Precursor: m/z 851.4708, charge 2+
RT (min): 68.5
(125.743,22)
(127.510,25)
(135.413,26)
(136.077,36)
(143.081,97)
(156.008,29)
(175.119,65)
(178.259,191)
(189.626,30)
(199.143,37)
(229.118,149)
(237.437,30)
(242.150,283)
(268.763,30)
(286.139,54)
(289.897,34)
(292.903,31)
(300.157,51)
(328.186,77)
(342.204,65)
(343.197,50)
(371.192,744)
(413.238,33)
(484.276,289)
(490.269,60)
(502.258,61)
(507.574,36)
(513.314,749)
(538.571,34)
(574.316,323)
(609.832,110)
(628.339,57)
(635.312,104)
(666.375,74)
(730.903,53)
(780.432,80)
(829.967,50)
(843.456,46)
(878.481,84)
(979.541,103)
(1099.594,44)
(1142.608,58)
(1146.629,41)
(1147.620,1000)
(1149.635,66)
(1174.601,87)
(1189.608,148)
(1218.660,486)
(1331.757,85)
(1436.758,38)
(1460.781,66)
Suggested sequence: [+43.0058]-VVEIAPATHLDPQLR (prob. 0.85) or something unlisted (prob. 0.15)
Precursor mass error: +3.6 ppm
Share of listed intensity explained: 81%
Bond coverage: 10 of 14
Precursor neutral mass: 1700.927 Da
Fragment matches:
mz,ion
143.081,b1
175.119,y1
229.118,internal VE
242.150,b2
342.204,internal VEI
343.197,a3
371.192,b3
413.238,internal VEIA
484.276,b4
490.269,y8++
513.314,y4
574.316,y10++
609.832,y11++
628.339,y5
635.312,internal PATHLD
666.375,y12++
730.903,y13++
780.432,y14++
878.481,y7
979.541,y8
1147.620,y10
1189.608,b11
1218.660,y11
1331.757,y12
1460.781,y13

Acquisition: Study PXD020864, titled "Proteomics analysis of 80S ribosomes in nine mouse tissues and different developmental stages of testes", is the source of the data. The sample analysed here came from Mus musculus. Recorded for this sample: material: liver; time: adult; extract: 80S ribosome (monosome) proteins. The digestion used trypsin. The fragmentation method was HCD, and the measurements were made on Orbitrap Fusion Lumos.